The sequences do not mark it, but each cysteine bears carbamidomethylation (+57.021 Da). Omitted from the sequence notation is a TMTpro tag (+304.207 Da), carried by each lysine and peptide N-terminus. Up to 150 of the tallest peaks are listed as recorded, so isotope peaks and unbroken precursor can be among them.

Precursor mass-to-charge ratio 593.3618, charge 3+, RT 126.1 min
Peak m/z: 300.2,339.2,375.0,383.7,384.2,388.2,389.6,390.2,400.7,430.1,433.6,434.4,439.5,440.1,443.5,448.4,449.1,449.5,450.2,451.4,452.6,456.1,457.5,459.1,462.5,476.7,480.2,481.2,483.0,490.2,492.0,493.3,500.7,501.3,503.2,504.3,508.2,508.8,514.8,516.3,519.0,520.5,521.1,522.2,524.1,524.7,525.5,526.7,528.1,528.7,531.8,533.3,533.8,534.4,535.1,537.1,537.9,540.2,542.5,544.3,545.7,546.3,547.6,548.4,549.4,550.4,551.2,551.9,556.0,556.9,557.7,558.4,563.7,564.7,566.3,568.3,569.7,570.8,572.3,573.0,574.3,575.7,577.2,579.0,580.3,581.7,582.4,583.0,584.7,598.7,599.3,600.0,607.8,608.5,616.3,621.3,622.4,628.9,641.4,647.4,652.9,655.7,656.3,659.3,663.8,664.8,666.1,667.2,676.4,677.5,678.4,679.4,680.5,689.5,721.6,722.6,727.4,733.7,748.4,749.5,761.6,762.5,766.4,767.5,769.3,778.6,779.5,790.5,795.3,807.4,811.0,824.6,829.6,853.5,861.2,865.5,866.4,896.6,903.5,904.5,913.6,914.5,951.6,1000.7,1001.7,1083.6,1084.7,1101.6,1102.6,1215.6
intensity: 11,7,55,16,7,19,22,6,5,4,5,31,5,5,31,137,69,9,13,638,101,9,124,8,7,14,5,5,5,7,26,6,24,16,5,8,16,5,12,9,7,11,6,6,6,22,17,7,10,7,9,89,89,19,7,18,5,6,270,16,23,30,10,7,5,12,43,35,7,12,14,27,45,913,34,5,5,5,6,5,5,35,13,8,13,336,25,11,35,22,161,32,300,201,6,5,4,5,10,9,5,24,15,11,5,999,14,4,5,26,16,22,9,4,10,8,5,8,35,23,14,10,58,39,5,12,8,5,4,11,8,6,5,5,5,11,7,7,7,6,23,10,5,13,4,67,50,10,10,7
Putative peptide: FLNSFSTLLK
Conf.: near certain, 99%
Alternatives: none
Formula: C72[13C]14H138N14[15N]4O21
Precursor mass error: +0.0 ppm
Bond coverage: 6 of 9
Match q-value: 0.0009
Protein: Guanylate cyclase soluble subunit alpha-1 (Gucy1a1, Q9ERL9)
Protein positions: 162-171
Organism: Mus musculus
Observed mass: 1777.064 Da
Cleavage: one end was not made by the enzyme
Order taken from the database: F1-N3, S6-T7
Fragment annotation: 451.4 [y1] | 564.7 [y2] | 677.5 [y3] | 679.4 [b3] | 766.4 [b4] | 913.6 [b5] | 457.5 [b5^2+] | 664.8 [b9^2+] | 434.4 [y1-NH3] | 448.4 [b5-H2O^2+] | 492.0 [b6-H2O^2+] | 1083.6 [b7-H2O] | 542.5 [b7-H2O^2+] | 599.3 [b8-H2O^2+ or y8-NH3^2+] | 607.8 [y8^2+ or b8^2+] | 680.5 [b3 isotope] | 914.5 [b5 isotope] | 1084.7 [b7-H2O isotope]

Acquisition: The sample is from Mus musculus. Conditions of this sample: material: retina; mixed conditions: nine mouse strains at 4, 12 and 18 months, both sexes, plus pooled carrier channel. Digest: trypsin. The fragmentation method was CID, and the measurements were made on Orbitrap Eclipse. Fragment m/z values are accurate only to about 0.5.